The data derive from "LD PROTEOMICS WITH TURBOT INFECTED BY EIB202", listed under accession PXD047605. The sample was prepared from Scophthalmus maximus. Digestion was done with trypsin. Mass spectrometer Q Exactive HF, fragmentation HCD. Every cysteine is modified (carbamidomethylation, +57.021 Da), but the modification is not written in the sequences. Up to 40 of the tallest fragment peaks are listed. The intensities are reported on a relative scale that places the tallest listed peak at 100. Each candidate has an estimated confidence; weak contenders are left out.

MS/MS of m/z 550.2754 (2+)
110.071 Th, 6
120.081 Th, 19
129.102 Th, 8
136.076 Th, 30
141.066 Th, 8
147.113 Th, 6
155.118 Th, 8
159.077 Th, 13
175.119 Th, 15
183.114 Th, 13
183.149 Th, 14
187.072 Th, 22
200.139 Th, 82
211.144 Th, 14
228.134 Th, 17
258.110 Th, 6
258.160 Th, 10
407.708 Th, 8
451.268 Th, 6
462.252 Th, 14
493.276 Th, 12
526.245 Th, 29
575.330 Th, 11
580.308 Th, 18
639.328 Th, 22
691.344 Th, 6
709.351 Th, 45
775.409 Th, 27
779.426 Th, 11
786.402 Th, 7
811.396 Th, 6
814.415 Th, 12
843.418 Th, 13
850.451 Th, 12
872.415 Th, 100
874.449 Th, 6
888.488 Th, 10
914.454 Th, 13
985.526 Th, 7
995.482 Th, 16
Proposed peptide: NLYEEYLR
Confidence in the match: 99%
Molecular formula: C50H74N12O16; Calculated monoisotopic mass: 1098.5346 Da; Mass error: +1.5 ppm; Intensity explained: 46%; Bond coverage: 5 of 7; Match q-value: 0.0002; Precursor neutral mass: 1098.536 Da; Order not shown by the fragments: N1-L2, Y6-L7
Matched peaks:
175.119  y1
451.268  y3
580.308  y4
709.351  y5
872.415  y6
228.134  b2
691.344  y5-H2O
200.139  a2
136.076  Y immonium
Probably co-isolated: GEAGFIGFM[+15.9949]R, charge 2, m/z 550.76; its peaks: b2 187.072, b3 258.110, y4 526.245, y5 639.328, y6 786.402, y7 843.418, y8 914.454